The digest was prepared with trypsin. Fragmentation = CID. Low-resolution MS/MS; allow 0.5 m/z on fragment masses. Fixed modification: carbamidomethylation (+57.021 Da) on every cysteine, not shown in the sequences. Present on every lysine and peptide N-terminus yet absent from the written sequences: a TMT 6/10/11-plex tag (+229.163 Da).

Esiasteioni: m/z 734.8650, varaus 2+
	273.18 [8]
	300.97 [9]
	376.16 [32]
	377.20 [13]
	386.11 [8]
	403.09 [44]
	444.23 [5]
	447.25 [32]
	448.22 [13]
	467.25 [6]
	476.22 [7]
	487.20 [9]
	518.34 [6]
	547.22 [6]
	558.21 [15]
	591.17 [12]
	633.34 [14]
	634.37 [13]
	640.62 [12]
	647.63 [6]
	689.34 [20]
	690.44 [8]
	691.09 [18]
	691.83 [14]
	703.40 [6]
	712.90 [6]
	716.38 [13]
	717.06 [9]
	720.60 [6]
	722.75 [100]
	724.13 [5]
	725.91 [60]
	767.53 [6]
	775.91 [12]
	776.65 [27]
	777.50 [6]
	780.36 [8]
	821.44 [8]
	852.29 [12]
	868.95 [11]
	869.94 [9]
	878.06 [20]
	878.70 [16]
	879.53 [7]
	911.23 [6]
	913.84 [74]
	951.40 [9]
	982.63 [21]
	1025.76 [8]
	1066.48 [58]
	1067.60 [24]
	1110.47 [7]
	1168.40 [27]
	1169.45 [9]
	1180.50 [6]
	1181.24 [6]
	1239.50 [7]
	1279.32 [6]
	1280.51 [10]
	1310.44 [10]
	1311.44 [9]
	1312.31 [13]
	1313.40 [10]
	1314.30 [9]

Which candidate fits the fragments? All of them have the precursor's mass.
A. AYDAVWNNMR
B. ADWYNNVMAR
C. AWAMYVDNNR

C

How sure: 99%
Fragment ions:
y3 403.09
y6 780.36
y7 911.23
y9 1168.40
b1 300.97
b2 487.20
b3 558.21
b4 689.34
b5 852.29
b6 951.40
b7 1066.48
b8 1180.50
y3-NH3 386.11
y7-H2O(2+) 447.25
a1 273.18
p-H2O(2+) 725.91
b4+i 690.44
b7+i 1067.60
y9+i 1169.45